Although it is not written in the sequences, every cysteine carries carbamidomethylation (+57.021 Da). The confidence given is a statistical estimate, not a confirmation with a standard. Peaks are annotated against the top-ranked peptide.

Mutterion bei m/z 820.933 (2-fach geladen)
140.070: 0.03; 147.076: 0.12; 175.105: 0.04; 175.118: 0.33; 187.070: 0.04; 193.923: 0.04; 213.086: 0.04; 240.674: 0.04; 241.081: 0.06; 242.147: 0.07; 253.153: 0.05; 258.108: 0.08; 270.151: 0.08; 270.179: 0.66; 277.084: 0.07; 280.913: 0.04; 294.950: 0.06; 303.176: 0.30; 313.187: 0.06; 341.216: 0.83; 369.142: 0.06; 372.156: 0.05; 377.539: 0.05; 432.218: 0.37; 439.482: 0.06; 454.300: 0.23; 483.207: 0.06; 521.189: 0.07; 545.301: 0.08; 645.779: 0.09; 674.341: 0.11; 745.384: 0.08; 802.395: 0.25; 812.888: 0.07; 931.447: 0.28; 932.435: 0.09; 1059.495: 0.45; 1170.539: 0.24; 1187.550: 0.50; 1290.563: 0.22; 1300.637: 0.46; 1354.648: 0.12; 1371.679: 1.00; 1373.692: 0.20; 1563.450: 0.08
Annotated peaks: y1+ +R (175.118) | y2+ +Q (303.176) | y3+ +E (432.218) | y4+ +I (545.301) | y5+ +E (674.341) | y6+ +Q (802.395) | y7+ +E (931.447) | y8+ +Q (1059.495) | y9+ +Q (1187.550) | y10+ +L (1300.637) | y11+ +A (1371.679) | b2+ +[Acetyl]-VK (270.179) | b3+ +A (341.216) | b4+ +L (454.300) | y9-NH3+ (1170.539) | y11-NH3+ (1354.648) | b2-NH3+ (253.153) | int LQ (242.147) | int QE (258.108) | int ALQ (313.187)
Match: [Acetyl]-VKALQQEQEIEQR
Conf.: very strong, 99%
Formula: C69H117N21O25; Calculated monoisotopic mass: 1639.8529 Da; Matched intensity: 78%; Observed mass: 1639.851 Da; Order not fixed by the main ion series: V1-K2

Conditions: In terms of species, the sample is from Homo sapiens. A COFRADIC protocol is applied to enrich ubiquitinated peptides from a native human Jurkat cell lysate and map endogenous ubiquitination sites without tagged ubiquitin or remnant antibodies. A single lysate was processed and its COFRADIC fractions were analysed separately by LC-MS/MS. Recorded for this sample: run type: fraction series; strain: Jurkat; material: cell lysate; extract: ubiquitinated peptides (COFRADIC enrichment); method: Q Exactive. The spectra were recorded with HCD fragmentation.